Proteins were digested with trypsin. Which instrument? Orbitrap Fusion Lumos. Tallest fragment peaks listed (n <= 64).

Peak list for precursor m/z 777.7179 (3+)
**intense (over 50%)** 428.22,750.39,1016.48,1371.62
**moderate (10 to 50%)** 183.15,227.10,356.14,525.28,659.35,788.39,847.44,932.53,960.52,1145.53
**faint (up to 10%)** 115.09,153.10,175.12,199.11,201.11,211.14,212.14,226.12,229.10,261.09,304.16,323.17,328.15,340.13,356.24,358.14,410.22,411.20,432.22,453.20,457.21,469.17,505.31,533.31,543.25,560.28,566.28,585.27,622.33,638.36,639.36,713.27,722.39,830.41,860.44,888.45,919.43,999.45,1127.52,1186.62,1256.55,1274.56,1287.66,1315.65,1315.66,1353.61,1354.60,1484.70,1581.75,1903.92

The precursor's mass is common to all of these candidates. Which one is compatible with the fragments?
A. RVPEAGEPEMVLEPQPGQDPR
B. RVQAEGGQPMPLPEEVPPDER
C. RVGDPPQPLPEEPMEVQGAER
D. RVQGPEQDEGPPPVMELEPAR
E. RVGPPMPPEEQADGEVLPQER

C, RVGDPPQPLPEEPMEVQGAER. b and y ions matched to peaks: 1 for A, 2 for B, 22 for C, 1 for D and 4 for E.

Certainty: 99%
Explained peaks: 175.12: y1, 183.15: int(PL-CO), 199.11: int(PE-CO), 201.11: int(PM-CO), 211.14: int(PL), 226.12: int(PQ), 227.10: int(PE), 229.10: int(PM), 261.09: int(ME), 304.16: y2, 323.17: int(PPQ), 340.13: int(EPM-H2O), 356.14: int(PEE), 358.14: int(EPM), 410.22: b4-H2O, 411.20: b4-NH3, 428.22: b4, 432.22: y4, 453.20: int(PEEP), 457.21: int(PMEV), 525.28: b5, 543.25: y5-NH3, 560.28: y5, 566.28: int(PLPEE), 585.27: int(PMEVQ), 622.33: b6, 659.35: y6, 722.39: a7, 750.39: b7, 788.39: y7, 830.41: b8-NH3, 847.44: b8, 919.43: y8, 932.53: a9, 960.52: b9, 999.45: y9-NH3, 1016.48: y9, 1127.52: y10-H2O, 1145.53: y10, 1186.62: b11, 1256.55: y11-H2O, 1274.56: y11, 1287.66: a12, 1315.66: b12, 1353.61: y12-H2O, 1354.60: y12-NH3, 1371.62: y12, 1484.70: y13, 1581.75: y14, 1903.92: y17